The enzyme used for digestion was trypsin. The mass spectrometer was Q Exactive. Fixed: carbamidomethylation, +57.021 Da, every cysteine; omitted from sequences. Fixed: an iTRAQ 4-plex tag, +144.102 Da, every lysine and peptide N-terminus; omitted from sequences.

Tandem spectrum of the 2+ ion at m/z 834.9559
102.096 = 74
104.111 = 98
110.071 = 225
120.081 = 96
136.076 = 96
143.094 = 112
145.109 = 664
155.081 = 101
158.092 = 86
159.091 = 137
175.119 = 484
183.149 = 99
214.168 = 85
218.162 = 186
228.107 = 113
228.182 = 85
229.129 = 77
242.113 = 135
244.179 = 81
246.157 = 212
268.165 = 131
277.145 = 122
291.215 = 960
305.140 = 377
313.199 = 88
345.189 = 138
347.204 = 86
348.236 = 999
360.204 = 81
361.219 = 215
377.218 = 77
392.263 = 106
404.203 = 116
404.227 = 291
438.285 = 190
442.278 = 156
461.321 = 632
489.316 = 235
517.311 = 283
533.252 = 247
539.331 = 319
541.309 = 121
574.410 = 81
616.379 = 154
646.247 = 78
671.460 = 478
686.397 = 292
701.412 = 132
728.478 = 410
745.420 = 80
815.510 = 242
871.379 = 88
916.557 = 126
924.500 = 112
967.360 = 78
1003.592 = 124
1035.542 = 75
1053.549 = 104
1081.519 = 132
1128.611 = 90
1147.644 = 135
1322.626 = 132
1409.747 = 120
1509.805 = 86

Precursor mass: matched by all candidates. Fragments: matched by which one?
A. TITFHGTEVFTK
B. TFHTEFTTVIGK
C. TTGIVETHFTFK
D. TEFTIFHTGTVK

The answer is C.

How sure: high, 90%
Fragment matches:
mz,ion
110.07,imm. H
120.08,imm. F
145.11,tag ion
218.16,a1
246.16,b1
291.22,y1
347.20,b2
404.23,b3
438.29,y2
489.32,a4
517.31,b4
533.25,int(HFTF)
539.33,y3
616.38,b5
686.40,y4
745.42,b6
924.50,y6
1035.54,y7-H2O
1053.55,y7